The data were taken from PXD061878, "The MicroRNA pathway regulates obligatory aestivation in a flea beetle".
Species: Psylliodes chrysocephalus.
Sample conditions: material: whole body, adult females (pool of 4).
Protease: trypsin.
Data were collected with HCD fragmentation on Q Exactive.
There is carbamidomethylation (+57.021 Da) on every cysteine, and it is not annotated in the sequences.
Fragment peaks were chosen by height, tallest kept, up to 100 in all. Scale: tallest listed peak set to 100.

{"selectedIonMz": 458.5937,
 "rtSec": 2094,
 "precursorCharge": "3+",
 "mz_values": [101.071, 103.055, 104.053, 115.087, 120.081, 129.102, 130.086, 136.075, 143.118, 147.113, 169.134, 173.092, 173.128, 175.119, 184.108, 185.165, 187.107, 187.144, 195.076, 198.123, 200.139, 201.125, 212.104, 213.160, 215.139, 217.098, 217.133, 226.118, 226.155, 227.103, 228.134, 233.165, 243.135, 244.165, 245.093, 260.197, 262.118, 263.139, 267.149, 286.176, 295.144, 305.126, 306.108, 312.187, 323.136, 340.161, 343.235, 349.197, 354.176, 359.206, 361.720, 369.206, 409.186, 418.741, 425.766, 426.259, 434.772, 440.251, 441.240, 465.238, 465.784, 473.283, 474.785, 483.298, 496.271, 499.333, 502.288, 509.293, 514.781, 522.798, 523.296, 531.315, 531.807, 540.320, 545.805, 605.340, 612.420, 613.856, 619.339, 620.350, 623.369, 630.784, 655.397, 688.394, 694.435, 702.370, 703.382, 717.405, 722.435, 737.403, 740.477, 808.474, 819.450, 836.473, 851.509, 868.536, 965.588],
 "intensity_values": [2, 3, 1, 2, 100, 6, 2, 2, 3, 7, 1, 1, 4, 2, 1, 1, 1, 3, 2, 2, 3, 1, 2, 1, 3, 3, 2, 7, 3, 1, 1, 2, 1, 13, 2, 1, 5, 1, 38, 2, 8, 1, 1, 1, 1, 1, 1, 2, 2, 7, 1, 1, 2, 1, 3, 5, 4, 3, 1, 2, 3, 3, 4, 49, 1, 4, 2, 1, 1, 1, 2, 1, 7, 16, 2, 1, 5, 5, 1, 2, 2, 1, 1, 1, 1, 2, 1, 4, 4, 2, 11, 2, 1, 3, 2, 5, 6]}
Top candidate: FFNPQQLRVPK
How sure: 99%
Modifications: none; Monoisotopic mass: 1372.7616 Da; Precursor error: -1.7 ppm; Bonds covered: 10 of 10; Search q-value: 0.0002; Neutral mass: 1372.759 Da
Labelled peaks:
101.07  imm. Q
120.08  imm. F
129.10  y1-H2O
130.09  y1-NH3
147.11  y1
184.11  int. NP-CO
198.12  int. PQ-CO
212.10  int. NP
226.12  int. PQ
226.16  y2-H2O
244.17  y2
262.12  int. FN
267.15  a2
295.14  b2
340.16  int. NPQ
343.24  y3
354.18  int. PQQ
409.19  b3
426.26  y7-NH3(2+)
434.77  y7(2+)
474.79  y8-NH3(2+)
483.30  y8(2+)
499.33  y4
531.81  y9-NH3(2+)
540.32  y9(2+)
612.42  y5
613.86  y10(2+)
722.44  int. PQQLRV
740.48  y6
851.51  y7-NH3
868.54  y7
965.59  y8